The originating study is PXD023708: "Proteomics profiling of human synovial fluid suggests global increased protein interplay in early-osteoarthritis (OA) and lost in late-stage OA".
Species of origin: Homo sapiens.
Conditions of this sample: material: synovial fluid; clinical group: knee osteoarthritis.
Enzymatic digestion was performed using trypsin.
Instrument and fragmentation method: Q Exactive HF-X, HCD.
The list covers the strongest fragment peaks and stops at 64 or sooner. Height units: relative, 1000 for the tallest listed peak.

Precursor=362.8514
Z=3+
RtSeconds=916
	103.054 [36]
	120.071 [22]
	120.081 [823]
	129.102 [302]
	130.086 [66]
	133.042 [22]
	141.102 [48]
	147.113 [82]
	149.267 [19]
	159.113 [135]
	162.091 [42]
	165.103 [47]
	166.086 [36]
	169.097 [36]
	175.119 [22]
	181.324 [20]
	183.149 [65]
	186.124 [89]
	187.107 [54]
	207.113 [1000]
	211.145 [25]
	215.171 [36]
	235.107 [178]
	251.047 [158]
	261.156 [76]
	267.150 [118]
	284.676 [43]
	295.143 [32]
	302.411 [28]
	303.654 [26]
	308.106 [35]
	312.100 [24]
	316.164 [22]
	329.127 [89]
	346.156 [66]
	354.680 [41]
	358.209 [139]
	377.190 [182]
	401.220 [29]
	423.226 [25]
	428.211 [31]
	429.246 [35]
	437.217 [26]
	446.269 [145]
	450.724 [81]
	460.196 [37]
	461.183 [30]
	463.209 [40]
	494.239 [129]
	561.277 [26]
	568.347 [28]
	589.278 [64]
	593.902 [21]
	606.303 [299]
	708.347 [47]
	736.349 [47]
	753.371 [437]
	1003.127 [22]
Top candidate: VSFFC[Carbamidomethyl]K[Carbamidomethyl]NK
Estimated probability: 90%
Calculated mass: 1085.5328 Da
Precursor mass error: -0.4 ppm
Matched intensity: 75%
Protein: Beta-2-glycoprotein 1 (APOH, P02749)
Residues: 296-303
Taxon: Homo sapiens
Precursor neutral mass: 1085.532 Da
Order taken from the database: none
Assigned peaks: 147.113 is y1 | 261.156 is y2 | 446.269 is y3 | 606.303 is y4 | 303.654 is y4++ | 753.371 is y5 | 377.190 is y5++ | 450.724 is y6++ | 494.239 is y7++ | 187.107 is b2 | 129.102 is y1-H2O | 130.086 is y1-NH3 | 429.246 is y3-NH3 | 589.278 is y4-NH3 | 295.143 is y4-NH3++ | 736.349 is y5-NH3 | 169.097 is b2-H2O | 316.164 is b3-H2O | 159.113 is a2 | 207.113 is int(SF-CO) | 235.107 is int(SF) | 308.106 is int(FC[Carbamidomethyl]) | 346.156 is int(C[Carbamidomethyl]K[Carbamidomethyl]) | 460.196 is int(C[Carbamidomethyl]K[Carbamidomethyl]N) | 120.081 is immonium F | 133.042 is immonium C(cam)